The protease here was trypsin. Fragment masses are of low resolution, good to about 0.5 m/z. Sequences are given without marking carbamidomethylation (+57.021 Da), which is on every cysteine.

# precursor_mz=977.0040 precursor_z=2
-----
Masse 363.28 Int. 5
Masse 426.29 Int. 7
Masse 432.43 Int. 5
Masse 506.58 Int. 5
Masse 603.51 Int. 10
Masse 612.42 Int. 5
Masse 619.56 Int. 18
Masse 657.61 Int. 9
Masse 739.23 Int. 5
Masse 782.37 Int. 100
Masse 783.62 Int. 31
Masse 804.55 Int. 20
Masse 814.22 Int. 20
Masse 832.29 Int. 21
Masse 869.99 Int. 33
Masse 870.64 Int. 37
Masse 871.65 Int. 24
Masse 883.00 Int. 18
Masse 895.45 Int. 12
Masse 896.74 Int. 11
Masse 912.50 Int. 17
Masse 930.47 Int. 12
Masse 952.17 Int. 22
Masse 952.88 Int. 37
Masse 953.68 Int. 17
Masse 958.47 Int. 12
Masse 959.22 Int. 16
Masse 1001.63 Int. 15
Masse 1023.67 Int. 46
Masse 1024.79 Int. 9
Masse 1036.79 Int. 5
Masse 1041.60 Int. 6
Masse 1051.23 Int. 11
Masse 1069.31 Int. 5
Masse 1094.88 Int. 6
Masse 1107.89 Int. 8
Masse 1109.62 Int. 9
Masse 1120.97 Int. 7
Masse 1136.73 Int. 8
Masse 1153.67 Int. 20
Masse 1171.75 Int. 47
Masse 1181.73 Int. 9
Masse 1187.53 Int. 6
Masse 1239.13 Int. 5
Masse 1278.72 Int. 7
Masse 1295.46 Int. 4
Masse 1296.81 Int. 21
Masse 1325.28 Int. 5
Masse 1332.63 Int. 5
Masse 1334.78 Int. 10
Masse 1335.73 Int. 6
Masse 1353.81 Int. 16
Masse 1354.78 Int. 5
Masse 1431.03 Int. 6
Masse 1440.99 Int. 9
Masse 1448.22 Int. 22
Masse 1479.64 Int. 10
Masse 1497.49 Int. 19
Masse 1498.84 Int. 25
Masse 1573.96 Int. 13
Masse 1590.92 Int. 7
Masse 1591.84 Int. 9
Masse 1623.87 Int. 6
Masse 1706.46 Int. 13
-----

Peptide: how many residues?
Residue count: 18.

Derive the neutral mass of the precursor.
It comes to 1951.993 Da, via (m/z − 1.00728) × 2.

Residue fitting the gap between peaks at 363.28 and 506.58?
The observed gap, 143.30, agrees with the residue mass of glutamate (E) with methylation, 143.06.

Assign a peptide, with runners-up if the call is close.
#1 TLLQGSGCLAGIYLE[Methyl]DTK (probable)

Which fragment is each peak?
{"782.37": "y6", "1171.75": "b12", "1023.67": "y9", "952.88": "y8", "869.99": "y16++", "1296.81": "y11", "804.55": "y15-H2O++", "1153.67": "b12-H2O", "619.56": "y5", "912.50": "b9-H2O", "1353.81": "y12", "1001.63": "b10", "1573.96": "b15-NH3", "930.47": "b9", "895.45": "y7", "1334.78": "b13", "1440.99": "y13", "657.61": "b7", "1024.79": "y9 isotope", "1136.73": "y10", "1590.92": "b15", "1278.72": "y11-H2O", "1431.03": "b14-NH3", "1041.60": "b11-NH3", "506.58": "y4", "1354.78": "y12 isotope", "363.28": "y3"}

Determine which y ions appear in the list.
y3, y4, y5, y6, y7, y8, y9, y10, y11, y12, y13 and y16.

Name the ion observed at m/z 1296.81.
Ion: y11. m/z: 1296.81. Corresponds to the last 11 residues (CLAGIYLEDTK), charge 1+.

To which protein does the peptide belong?
Plectin (PLEC, Q15149), residues 3486 to 3503.

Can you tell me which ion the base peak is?
The m/z 782.37 peak is y6, meaning the last 6 residues (YLEDTK), charge 1+.